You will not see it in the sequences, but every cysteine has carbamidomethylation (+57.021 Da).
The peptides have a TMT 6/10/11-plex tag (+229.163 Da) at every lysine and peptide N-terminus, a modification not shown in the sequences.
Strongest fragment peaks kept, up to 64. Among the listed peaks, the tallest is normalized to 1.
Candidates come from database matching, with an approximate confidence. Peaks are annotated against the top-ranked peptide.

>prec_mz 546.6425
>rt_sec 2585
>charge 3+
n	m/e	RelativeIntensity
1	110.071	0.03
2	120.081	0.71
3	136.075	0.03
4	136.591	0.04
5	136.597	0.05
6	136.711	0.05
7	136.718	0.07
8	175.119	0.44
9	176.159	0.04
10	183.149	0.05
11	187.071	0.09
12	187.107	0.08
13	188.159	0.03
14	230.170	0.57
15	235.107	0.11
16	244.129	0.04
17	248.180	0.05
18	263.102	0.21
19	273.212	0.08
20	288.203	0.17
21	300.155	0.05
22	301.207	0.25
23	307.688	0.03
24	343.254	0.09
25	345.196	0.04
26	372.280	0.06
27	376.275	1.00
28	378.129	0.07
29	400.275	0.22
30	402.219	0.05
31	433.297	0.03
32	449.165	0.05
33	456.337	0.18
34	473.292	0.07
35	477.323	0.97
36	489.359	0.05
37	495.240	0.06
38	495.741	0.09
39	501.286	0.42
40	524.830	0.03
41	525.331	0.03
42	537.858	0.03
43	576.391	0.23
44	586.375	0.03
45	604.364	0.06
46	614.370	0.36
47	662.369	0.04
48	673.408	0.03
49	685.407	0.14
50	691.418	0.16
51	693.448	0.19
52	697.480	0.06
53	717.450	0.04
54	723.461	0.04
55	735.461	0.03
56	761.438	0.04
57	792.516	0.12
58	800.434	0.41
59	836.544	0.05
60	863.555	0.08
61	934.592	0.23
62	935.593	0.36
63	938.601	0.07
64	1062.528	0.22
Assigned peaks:
376.275 y1
477.323 y2
576.391 y3
691.418 y4
345.196 b1
402.219 b2
501.286 b3
614.370 b4
685.407 b5
800.434 b6
1062.528 b8
673.408 y4-H2O
473.292 a3
586.375 a4
187.071 AD internal
235.107 DF-CO internal
263.102 DF internal
300.155 IAD internal
378.129 DFD internal
449.165 ADFD internal
120.081 immonium F
230.170 tag ion
First choice: DGVIADFDVTK
Chance of being right: 99%
Chemical formula: C68[13C]8H122N14[15N]2O23
Theoretical neutral mass: 1636.9078 Da
Share of listed intensity explained: 61%
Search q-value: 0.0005
Source protein: Cell shape-determining protein MreB (mreB, A0A6P1ZIH9)
Order not fixed by the main ion series: none

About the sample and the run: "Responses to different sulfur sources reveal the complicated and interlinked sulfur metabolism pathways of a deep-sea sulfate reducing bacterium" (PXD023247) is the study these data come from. Taxon: Oceanidesulfovibrio marinus. Sample details: run type: fraction series; strain: CS1; material: cells. The enzyme used for digestion was trypsin. The mass spectrometer used was Q Exactive Plus, with HCD as the fragmentation method.